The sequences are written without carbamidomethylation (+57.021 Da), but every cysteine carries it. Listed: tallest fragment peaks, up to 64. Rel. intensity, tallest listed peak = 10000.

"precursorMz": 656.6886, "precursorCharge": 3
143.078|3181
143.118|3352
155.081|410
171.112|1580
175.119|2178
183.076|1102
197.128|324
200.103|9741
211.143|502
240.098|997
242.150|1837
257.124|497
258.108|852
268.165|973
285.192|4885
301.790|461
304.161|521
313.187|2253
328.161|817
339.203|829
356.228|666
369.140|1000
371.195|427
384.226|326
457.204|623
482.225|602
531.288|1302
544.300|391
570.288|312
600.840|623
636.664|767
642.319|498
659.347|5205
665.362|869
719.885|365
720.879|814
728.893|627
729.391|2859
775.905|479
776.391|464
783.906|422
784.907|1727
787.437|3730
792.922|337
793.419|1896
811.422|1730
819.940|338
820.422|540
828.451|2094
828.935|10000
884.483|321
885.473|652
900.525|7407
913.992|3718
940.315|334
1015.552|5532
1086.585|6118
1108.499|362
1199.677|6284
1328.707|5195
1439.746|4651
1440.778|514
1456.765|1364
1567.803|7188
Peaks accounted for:
* 143.12 = internal GL-CO
* 171.11 = internal GL
* 175.12 = y1
* 200.10 = b3
* 240.10 = internal QE-H2O
* 242.15 = internal AGL
* 257.12 = internal QQ
* 258.11 = internal QE
* 285.19 = a4
* 304.16 = y2
* 313.19 = b4
* 328.16 = internal AQQ
* 356.23 = a5
* 384.23 = b5
* 457.20 = internal AQQE
* 531.29 = y4
* 642.32 = y5-NH3
* 659.35 = y5
* 719.89 = y12-H2O 2+
* 728.89 = y12 2+
* 783.91 = y13-H2O 2+
* 787.44 = y6
* 792.92 = y13 2+
* 819.94 = y14-NH3 2+
* 828.45 = y14 2+
* 900.53 = y7
* 1015.55 = y8
* 1086.59 = y9
* 1199.68 = y10
* 1328.71 = y11
* 1439.75 = y12-NH3
* 1456.77 = y12
* 1567.80 = y13-NH3
Best candidate: AAGLAQQELADLKQNLER
P(correct): 99%
Next best: none
Formula: C83H142N26O29 | Calculated mass: 1967.0436 Da | Precursor mass error: +0.2 ppm | Cleavages seen: 14 of 17 | Source protein: M protein repeat protein (SMACR_04017, A0A8S8ZKF5) | Location: 326-343 | Measured neutral mass: 1967.044 Da | Residues whose order the peaks leave open: A1-G3, N15-L16

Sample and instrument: Sample species: Sordaria macrospora. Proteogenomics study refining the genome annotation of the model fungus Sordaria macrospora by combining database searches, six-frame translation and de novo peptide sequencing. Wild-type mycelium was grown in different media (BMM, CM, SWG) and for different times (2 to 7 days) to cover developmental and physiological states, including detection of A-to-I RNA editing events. The sample: strain: R19027 (wild type); genotype: wild type; genome: PRJNA391581; material: mycelium; time: 7 days; medium: BMM liquid medium; method: trypsin digestion, pH 8. Protein cleavage by trypsin.